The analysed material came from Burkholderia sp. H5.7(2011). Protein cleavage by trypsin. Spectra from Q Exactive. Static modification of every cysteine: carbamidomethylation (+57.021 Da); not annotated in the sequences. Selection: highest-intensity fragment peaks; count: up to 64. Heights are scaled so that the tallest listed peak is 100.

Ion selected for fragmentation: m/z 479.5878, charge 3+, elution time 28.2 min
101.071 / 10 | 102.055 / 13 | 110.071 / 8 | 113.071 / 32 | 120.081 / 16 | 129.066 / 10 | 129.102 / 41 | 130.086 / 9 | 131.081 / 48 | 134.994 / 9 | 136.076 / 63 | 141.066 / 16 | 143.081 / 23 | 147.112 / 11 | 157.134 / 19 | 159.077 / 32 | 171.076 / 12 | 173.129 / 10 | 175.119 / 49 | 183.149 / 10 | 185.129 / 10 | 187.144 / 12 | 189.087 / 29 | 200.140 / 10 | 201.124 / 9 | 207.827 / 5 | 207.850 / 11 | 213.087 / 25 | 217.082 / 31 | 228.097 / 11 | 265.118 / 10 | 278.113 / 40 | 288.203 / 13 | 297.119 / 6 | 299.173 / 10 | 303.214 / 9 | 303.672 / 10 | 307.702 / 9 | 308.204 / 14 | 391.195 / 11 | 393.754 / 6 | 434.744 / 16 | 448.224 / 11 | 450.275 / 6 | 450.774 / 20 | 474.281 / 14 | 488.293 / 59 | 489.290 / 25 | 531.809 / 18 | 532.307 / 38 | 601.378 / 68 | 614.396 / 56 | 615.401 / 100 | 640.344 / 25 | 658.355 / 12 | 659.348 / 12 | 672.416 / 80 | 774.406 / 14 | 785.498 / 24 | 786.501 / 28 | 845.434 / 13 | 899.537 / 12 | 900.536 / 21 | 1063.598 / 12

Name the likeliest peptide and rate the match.
  GTSEYNLALGQKR 99%

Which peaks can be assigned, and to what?
672.42 (y6), 601.38 (y5), 136.08 (imm. Y), 488.29 (y4), 175.12 (y1), 131.08 (a2), 159.08 (b2), 785.50 (y7), 531.81 (y9^2), 141.07 (b2-18), 102.06 (imm. E), 899.54 (y8), 228.10 (b3-18), 391.20 (internal YNL), 101.07 (imm. Q), 299.17 (internal NLA), 303.21 (y2), 450.28 (y8^2)

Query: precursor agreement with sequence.
Error in ppm: -0.3 (calculated m/z 479.5879).

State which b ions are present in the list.
b2.

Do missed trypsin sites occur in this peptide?
1, namely after K12.

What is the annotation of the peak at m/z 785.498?
That's y7 at m/z 785.498, in other words the last 7 residues (LALGQKR), charge 1+.